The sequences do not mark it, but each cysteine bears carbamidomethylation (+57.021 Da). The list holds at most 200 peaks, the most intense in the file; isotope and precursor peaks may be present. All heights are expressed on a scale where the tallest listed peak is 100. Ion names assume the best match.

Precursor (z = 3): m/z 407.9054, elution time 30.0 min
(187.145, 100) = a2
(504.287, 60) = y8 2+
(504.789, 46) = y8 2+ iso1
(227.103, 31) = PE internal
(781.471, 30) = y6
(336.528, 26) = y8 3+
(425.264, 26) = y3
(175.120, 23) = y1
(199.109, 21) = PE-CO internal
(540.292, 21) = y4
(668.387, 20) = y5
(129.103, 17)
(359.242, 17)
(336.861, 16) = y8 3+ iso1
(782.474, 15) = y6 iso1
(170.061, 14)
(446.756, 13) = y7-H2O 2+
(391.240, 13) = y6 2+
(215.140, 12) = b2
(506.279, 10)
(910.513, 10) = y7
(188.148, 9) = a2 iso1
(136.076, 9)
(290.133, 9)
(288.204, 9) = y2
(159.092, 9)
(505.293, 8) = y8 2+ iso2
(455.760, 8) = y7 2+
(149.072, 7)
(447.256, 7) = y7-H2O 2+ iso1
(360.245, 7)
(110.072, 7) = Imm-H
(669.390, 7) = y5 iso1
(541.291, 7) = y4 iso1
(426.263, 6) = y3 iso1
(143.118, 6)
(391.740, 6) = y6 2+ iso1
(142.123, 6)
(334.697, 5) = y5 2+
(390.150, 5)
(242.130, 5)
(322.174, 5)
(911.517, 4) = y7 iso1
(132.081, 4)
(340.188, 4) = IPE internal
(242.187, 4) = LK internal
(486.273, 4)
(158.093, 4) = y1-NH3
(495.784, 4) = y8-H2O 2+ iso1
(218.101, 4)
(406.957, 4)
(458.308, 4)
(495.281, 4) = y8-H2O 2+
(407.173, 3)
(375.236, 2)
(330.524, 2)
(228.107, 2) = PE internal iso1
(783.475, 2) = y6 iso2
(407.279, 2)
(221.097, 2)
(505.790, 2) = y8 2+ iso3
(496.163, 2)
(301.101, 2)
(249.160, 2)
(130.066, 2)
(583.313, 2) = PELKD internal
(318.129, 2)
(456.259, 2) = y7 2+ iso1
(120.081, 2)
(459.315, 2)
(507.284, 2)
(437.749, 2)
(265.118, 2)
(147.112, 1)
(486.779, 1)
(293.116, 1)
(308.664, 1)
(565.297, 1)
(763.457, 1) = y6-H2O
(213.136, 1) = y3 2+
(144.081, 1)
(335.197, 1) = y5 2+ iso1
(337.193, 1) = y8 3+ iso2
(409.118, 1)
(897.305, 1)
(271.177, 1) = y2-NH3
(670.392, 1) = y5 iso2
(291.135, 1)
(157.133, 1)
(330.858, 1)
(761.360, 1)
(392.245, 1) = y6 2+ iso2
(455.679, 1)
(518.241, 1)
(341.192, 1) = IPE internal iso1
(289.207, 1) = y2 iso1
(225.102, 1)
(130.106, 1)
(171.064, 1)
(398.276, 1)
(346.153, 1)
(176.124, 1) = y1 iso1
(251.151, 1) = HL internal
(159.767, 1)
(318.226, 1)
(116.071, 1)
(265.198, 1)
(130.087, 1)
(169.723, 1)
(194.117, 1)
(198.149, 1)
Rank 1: TIPELKDHLR, 0.99
Monoisotopic mass: 1220.6877 Da; Precursor error: +5.4 ppm; Protein: Fermitin family homolog 3 (FERMT3, Q86UX7); Organism: Homo sapiens; Observed mass: 1220.694 Da; Stretches of unproven order: T1-I2

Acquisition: Species: Homo sapiens. Fragmentation | HCD.